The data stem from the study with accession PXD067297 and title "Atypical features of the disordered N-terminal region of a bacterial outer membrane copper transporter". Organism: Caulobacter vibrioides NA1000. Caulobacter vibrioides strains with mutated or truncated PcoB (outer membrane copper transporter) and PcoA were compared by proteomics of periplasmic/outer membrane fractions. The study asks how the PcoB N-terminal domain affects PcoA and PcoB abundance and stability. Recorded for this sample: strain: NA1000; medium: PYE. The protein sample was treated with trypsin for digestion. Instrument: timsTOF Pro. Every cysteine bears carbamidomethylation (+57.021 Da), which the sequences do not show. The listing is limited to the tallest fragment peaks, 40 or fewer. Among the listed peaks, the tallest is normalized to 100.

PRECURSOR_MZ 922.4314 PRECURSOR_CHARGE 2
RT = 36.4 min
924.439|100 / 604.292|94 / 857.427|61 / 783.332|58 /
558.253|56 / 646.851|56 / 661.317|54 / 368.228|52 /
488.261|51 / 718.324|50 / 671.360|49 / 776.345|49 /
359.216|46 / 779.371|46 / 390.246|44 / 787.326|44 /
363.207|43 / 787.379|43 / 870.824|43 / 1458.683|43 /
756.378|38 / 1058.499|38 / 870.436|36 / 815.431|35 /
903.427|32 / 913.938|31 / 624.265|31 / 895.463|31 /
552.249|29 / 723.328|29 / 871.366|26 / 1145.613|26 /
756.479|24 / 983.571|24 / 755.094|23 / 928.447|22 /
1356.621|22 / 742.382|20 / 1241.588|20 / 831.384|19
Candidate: GMVVTDGGNLIYDM[Oxidation]ASGK
Confidence in the match: uncertain, 60%
Observed mass: 1842.848 Da
Peaks accounted for: 624.265: y6, 787.326: y7, 1241.588: y12, 1356.621: y13, 488.261: b5